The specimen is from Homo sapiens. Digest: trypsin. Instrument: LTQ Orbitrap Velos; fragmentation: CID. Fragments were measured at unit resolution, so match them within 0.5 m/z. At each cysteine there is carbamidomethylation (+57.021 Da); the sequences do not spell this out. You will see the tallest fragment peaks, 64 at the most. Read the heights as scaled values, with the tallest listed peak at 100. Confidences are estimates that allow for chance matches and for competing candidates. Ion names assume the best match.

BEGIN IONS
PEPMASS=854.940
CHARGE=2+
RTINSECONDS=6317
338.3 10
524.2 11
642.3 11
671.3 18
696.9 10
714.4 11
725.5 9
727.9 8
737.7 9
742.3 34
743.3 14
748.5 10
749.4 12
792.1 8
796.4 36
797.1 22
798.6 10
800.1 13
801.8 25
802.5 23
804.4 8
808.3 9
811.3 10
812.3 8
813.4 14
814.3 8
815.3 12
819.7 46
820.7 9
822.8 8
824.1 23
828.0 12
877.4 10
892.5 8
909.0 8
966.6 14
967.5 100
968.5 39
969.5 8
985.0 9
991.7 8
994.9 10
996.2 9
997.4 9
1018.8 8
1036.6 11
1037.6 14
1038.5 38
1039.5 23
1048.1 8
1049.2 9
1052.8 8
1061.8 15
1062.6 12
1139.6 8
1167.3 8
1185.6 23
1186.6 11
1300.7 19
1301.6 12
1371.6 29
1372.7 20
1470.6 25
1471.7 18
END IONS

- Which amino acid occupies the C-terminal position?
  That is arginine (R).

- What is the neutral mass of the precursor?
  The value is 1707.865 Da, the product of (m/z − 1.00728) and 2.

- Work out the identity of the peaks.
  [(642.3, "y5"), (967.5, "y8 +PEV"), (1038.5, "y9 +A"), (1185.6, "y10 +F"), (1300.7, "y11 +D"), (1371.6, "y12 +A"), (1470.6, "y13 +V"), (804.4, "y14(2+) +H"), (338.3, "b3 +THV"), (524.2, "b5 +AD"), (671.3, "b6 +F"), (742.3, "b7 +A"), (743.3, "b7 iso1"), (1039.5, "y9 iso1"), (1186.6, "y10 iso1"), (1301.6, "y11 iso1"), (1372.7, "y12 iso1"), (1471.7, "y13 iso1")]

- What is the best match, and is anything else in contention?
  THVADFAPEVAWVTR[+10.0083] 0.99

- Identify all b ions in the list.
  b3, b5, b6 and b7.

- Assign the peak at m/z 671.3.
  That's b6 at m/z 671.3, in other words the first 6 residues (THVADF), charge 1+.

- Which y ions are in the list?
  y5, y8, y9, y10, y11, y12, y13 and y14.

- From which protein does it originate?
  Bifunctional glutamate/proline--tRNA ligase (EPRS1, P07814), residues 1092 to 1106.